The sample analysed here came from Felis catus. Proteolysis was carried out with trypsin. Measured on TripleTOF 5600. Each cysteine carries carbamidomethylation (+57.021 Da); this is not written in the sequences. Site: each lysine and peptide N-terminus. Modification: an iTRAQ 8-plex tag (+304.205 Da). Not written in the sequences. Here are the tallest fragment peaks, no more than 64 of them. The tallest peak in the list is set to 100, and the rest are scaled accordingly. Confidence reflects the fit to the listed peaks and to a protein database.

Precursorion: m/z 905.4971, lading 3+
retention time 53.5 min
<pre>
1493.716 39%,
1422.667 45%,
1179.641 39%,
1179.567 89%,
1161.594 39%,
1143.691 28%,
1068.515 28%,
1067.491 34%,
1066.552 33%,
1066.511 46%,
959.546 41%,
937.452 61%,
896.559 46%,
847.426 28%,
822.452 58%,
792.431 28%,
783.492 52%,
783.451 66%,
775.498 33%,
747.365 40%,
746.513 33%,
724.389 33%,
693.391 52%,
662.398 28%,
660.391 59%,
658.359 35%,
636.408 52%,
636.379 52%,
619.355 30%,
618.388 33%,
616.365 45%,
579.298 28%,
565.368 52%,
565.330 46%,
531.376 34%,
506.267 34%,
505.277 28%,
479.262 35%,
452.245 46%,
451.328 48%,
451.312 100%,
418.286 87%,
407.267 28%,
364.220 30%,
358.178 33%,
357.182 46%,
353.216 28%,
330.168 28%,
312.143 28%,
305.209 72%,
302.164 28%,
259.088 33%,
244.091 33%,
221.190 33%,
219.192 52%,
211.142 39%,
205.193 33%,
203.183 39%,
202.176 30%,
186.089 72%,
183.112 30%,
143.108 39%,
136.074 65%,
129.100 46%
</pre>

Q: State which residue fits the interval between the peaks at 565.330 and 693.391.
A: With a residue mass of 128.059, glutamine (Q) matches the gap of 128.061.

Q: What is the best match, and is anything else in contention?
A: M(ox)LQEDELQDAVLLLFANK
Conf.: secure, 99%
Close rivals: none found

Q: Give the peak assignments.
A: 451.312 = y(1)+, 452.245 = b(1)+, 565.330 = b(2)+, 565.368 = y(2)+, 618.388 = y(3)-H2O+, 636.408 = y(3)+, 693.391 = b(3)+, 896.559 = y(5)+, 937.452 = b(5)+, 1066.511 = b(6)+, 1161.594 = b(7)-H2O+, 1179.567 = b(7)+, 1422.667 = b(9)+, 1493.716 = b(10)+

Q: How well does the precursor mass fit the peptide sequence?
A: Compared with the calculated m/z (905.5013), the error amounts to -4.7 ppm.